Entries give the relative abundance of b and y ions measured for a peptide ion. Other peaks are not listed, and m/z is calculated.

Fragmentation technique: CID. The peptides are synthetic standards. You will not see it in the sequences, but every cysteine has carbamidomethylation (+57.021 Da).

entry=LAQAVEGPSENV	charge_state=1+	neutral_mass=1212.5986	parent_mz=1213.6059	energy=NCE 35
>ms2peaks
361.172,1 <y3+>
384.224,2 <b4+>
448.204,1 <y4+>
483.293,7 <b5+>
545.257,35 <y5+>
602.278,100 <y6+>
612.335,17 <b6+>
669.357,19 <b7+>
731.321,74 <y7+>
766.409,5 <b8+>
830.389,27 <y8+>
853.441,10 <b9+>
901.426,16 <y9+>
982.484,51 <b10+>
1029.485,18 <y10+>
1096.527,50 <b11+>
1100.522,1 <y11+>

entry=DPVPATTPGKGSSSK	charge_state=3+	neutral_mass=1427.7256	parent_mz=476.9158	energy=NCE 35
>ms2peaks
147.113,1 <y1+>
213.087,2 <b2+>
234.145,1 <y2+>
312.155,17 <b3+>
374.203,1 <y8++>
409.208,1 <b4+>
424.727,1 <y9++>
465.230,2 <y5+>
510.770,1 <y11++>
511.269,1 <b11++>
559.296,100 <y12++>
581.293,1 <b6+>
593.325,1 <y6+>
598.301,1 <b13++>
608.830,6 <y13++>
641.817,1 <b14++>
650.347,1 <y7+>
682.341,1 <b7+>
747.400,1 <y8+>
779.393,1 <b8+>
848.447,1 <y9+>
949.495,1 <y10+>

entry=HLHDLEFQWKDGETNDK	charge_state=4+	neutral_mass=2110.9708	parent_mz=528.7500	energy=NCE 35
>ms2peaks
194.608,9 <b3++>
239.119,1 <y4++>
249.126,3 <b6+++>
251.150,20 <b2+>
252.122,32 <b4++>
298.149,5 <b7+++>
303.640,8 <y5++>
308.664,41 <b5++>
332.151,1 <y6++>
373.185,65 <b6++>
376.183,5 <y3+>
388.209,15 <b3+>
389.664,12 <y7++>
402.861,3 <b9+++>
407.523,3 <y10+++>
445.560,14 <b10+++>
446.719,34 <b7++>
453.712,7 <y8++>
456.546,30 <y11+++>
477.230,23 <y4+>
483.902,46 <b11+++>
499.560,13 <y12+++>
502.909,7 <b12+++>
503.236,37 <b4+>
510.749,89 <b8++>
537.255,2 <y13+++>
545.923,10 <b13+++>
546.751,32 <y9++>
575.597,5 <y14+++>
579.606,4 <b14+++>
603.788,23 <b9++>
606.273,13 <y5+>
610.781,37 <y10++>
616.320,13 <b5+>
617.620,10 <b15+++>
621.283,5 <y15+++>
655.962,13 <b16+++>
658.978,12 <y16+++>
663.294,45 <y6+>
667.836,22 <b10++>
684.315,100 <y11++>
725.349,1 <b11++>
745.363,26 <b6+>
753.860,4 <b12++>
778.321,50 <y7+>
805.378,30 <y13++>
818.381,2 <b13++>
862.892,6 <y14++>
868.905,2 <b14++>
892.431,5 <b7+>
906.416,8 <y8+>
983.440,2 <b16++>
1020.490,5 <b8+>
1092.496,6 <y9+>
1206.569,4 <b9+>
1220.554,1 <y10+>

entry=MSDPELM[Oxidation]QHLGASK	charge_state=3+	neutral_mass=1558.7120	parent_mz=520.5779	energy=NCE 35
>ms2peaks
147.113,1 <y1+>
153.095,1 <y3++>
219.080,6 <b2+>
234.145,1 <y2+>
238.147,1 <y5++>
305.182,1 <y3+>
306.677,1 <y6++>
334.107,9 <b3+>
362.203,2 <y4+>
431.159,1 <b4+>
444.224,2 <y8++>
475.287,2 <y5+>
500.766,6 <y9++>
543.223,1 <b9++>
560.202,2 <b5+>
565.287,3 <y10++>
599.765,1 <b10++>
612.346,1 <y6+>
613.814,88 <y11++>
628.276,1 <b11++>
671.327,70 <y12++>
673.286,3 <b6+>
707.310,2 <b13++>
714.843,100 <y13++>
740.405,1 <y7+>
820.322,1 <b7+>
887.440,1 <y8+>
948.380,1 <b8+>
1000.524,1 <y9+>
1226.620,1 <y11+>

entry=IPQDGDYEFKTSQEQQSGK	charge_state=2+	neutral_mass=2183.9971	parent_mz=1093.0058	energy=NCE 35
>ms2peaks
339.203,2 <b3+>
419.225,7 <y4+>
454.230,23 <b4+>
511.251,4 <b5+>
547.283,11 <y5+>
560.783,1 <y10++>
597.277,1 <b10++>
626.278,37 <b6+>
634.318,6 <y11++>
676.326,20 <y6+>
691.317,4 <b12++>
698.839,2 <y12++>
755.346,2 <b13++>
780.370,21 <y13++>
789.341,8 <b7+>
804.385,11 <y7+>
837.884,5 <y14++>
866.395,100 <y15++>
891.417,55 <y8+>
918.384,26 <b8+>
923.908,43 <y16++>
947.926,5 <b16++>
987.937,28 <y17++>
991.442,9 <b17++>
992.464,76 <y9+>
1019.953,17 <b18++>
1065.452,14 <b9+>
1120.559,42 <y10+>
1193.547,26 <b10+>
1267.628,57 <y11+>
1294.595,9 <b11+>
1381.627,7 <b12+>
1396.670,23 <y12+>
1509.686,8 <b13+>
1559.734,50 <y13+>
1638.728,15 <b14+>
1674.761,4 <y14+>
1731.782,32 <y15+>
1766.787,7 <b15+>
1846.809,10 <y16+>
1894.845,6 <b16+>
1974.868,3 <y17+>
1981.877,1 <b17+>

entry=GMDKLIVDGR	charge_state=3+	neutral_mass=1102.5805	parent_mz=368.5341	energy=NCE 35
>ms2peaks
174.087,1 <y3++>
175.119,1 <y1+>
189.069,9 <b2+>
223.622,26 <y4++>
232.140,8 <y2+>
273.141,1 <b5++>
280.164,4 <y5++>
304.096,1 <b3+>
329.683,27 <b6++>
336.706,1 <y6++>
347.167,39 <y3+>
379.217,11 <b7++>
400.753,2 <y7++>
432.191,1 <b4+>
436.731,4 <b8++>
446.236,40 <y4+>
458.267,100 <y8++>
545.275,7 <b5+>
559.320,1 <y5+>
658.359,24 <b6+>
672.404,1 <y6+>
757.428,1 <b7+>